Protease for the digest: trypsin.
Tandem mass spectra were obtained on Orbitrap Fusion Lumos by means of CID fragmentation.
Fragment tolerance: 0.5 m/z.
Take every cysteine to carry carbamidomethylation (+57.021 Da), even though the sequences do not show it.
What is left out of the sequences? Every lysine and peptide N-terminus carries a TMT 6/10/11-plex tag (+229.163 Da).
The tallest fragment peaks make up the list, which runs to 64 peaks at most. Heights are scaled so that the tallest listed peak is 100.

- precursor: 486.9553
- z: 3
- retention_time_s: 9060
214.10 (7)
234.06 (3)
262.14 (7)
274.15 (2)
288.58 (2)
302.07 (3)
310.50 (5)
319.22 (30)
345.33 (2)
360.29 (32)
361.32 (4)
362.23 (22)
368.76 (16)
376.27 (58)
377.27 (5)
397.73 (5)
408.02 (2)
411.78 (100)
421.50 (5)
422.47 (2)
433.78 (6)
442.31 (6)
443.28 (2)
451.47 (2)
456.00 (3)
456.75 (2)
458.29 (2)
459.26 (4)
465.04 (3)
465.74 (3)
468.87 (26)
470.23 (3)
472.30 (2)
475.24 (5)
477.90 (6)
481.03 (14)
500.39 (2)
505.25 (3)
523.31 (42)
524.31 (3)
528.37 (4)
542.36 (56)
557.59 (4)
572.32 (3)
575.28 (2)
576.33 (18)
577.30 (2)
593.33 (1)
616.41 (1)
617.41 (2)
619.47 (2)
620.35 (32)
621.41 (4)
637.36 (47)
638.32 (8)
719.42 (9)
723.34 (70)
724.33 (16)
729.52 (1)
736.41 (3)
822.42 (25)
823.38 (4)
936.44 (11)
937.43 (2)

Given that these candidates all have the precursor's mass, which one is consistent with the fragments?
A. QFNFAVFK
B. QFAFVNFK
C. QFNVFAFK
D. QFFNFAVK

The answer is B. Matched b and y ions stand at 7 for A, 14 for B, 7 for C and 5 for D.

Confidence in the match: confident, 98%
Fragment ions: 376.27 y1, 523.31 y2, 262.14 y2++, 637.36 y3, 319.22 y3++, 736.41 y4, 368.76 y4++, 442.31 y5++, 477.90 y6++, 505.25 b2, 576.33 b3, 723.34 b4, 362.23 b4++, 822.42 b5, 411.78 b5++, 936.44 b6, 468.87 b6++, 542.36 b7++, 620.35 y3-NH3, 719.42 y4-NH3, 481.03 precursor-H2O+++, 377.27 y1 isotope, 524.31 y2 isotope, 577.30 b3 isotope, 621.41 y3-NH3 isotope, 638.32 y3 isotope, 724.33 b4 isotope, 823.38 b5 isotope, 937.43 b6 isotope